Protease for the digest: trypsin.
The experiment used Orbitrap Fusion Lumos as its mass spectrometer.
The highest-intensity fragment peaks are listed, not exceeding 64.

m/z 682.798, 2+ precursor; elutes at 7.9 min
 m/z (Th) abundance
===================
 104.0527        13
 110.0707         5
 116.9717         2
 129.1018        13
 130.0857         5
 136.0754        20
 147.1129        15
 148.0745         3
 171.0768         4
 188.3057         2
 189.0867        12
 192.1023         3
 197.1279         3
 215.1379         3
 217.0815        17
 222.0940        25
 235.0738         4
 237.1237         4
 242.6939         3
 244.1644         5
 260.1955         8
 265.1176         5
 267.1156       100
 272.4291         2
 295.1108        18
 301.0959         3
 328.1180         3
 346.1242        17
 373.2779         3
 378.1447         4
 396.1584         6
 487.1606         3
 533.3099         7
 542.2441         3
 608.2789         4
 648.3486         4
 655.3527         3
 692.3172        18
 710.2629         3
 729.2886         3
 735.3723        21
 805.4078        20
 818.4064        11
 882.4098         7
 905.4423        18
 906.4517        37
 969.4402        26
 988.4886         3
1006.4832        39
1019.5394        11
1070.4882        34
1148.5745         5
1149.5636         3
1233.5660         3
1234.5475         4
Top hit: MYTSM[Oxidation]SDC[Carbamidomethyl]LIK (high, 99%)
Explained intensity: 66%
Bond coverage: 10 of 10
Observed mass: 1363.581 Da
Residues whose order the peaks leave open: none
Peak assignments: 104.0527 = immonium M, 129.1018 = y1-H2O, 130.0857 = y1-NH3, 136.0754 = immonium Y, 147.1129 = y1, 171.0768 = int(TS-H2O), 189.0867 = int(TS), 235.0738 = int(SM[Oxidation]), 237.1237 = int(YT-CO), 260.1955 = y2, 265.1176 = int(YT), 267.1156 = a2, 295.1108 = b2, 373.2779 = y3, 378.1447 = b3-H2O, 396.1584 = b3, 533.3099 = y4, 608.2789 = y10-H2O^2+, 648.3486 = y5, 735.3723 = y6, 818.4064 = y7-CH4SO, 882.4098 = y7, 905.4423 = y8-CH4SO, 969.4402 = y8, 1006.4832 = y9-CH4SO, 1070.4882 = y9, 1233.5660 = y10